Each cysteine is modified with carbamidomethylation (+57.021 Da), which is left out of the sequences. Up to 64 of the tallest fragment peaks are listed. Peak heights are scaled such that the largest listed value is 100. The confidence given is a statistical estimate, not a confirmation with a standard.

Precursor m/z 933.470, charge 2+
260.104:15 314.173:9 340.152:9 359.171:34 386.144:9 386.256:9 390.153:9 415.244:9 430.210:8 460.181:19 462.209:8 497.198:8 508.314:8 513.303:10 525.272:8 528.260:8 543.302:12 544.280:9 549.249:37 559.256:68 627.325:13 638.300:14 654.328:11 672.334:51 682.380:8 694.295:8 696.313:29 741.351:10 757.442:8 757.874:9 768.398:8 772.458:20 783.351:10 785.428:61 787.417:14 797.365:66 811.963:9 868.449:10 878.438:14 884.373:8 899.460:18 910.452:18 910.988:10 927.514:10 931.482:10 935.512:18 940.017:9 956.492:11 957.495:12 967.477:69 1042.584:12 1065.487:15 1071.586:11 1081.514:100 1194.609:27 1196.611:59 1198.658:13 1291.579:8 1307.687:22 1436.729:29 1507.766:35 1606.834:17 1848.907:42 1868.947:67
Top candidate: MQVAELLNGITFSDEAK (99%)
Mods: none | Cleavages seen: 11 of 16 | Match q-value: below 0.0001 | From protein: Methionyl-tRNA formyltransferase (fmt, A5FNN7) | Location: 297-313 | Taxon: Flavobacterium johnsoniae | Measured neutral mass: 1864.925 Da
Fragment annotation:
- y5+, 549.249
- y6+, 696.313
- y7+, 797.365
- y8+, 910.452
- y9+, 967.477
- y10+, 1081.514
- y11+, 1194.609
- y12+, 1307.687
- y13+, 1436.729
- y14+, 1507.766
- y15+, 1606.834
- b2+, 260.104
- b3+, 359.171
- b4+, 430.210
- b5+, 559.256
- b6+, 672.334
- b7+, 785.428
- b8+, 899.460
- b9+, 956.492
- b6-H2O+, 654.328
- b7-NH3+, 768.398
- internal AEL, 314.173
- b9+ isotope, 957.495

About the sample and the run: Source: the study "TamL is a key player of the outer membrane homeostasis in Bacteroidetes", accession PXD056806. The sample under study is from Flavobacterium johnsoniae. Sample conditions: medium: CYE medium. Protease used: trypsin. The experiment used timsTOF Pro as its mass spectrometer.